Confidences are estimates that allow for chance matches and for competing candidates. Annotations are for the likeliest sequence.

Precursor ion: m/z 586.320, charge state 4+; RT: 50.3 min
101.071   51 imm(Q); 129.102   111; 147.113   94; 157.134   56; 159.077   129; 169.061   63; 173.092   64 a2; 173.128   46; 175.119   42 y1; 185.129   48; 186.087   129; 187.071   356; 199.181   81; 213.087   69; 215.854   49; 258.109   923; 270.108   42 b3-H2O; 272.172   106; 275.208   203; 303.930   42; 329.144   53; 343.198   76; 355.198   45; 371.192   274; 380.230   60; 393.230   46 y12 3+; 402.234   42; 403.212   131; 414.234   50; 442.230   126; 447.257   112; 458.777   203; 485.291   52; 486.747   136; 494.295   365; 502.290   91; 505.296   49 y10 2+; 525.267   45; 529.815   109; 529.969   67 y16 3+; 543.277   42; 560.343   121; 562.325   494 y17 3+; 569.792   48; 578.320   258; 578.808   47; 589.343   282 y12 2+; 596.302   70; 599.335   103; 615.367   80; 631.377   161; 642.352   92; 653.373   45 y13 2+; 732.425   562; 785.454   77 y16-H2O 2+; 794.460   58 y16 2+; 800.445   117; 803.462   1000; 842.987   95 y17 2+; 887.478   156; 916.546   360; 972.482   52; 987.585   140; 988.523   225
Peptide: EASLQEPPGKQPAAGLPGRPVSR (confidence 90%)
Modified residues: none
Protein match: Microtubule-associated protein tau (Mapt, P10637)
Residues: 323-345
Organism: Mus musculus
Observed mass: 2341.251 Da
Residues the ladder does not order: E1-E6, P8-K10, P12-A13, A14-S22
Likely interfering peptide: GQTSGQIVMPR/2 at m/z 587.31, with 186.087 is b2, 272.172 is y2, 403.212 is y3, 615.367 is y5, 800.445 is y7, 887.478 is y8, 988.523 is y9

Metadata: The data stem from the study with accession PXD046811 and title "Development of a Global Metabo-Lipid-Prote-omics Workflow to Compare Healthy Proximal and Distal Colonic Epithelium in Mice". Organism: Mus musculus. Sample details: genotype: wild type; health: healthy. Enzyme: trypsin. The peptide ions were fragmented by HCD; the mass spectrometer was Q Exactive HF-X.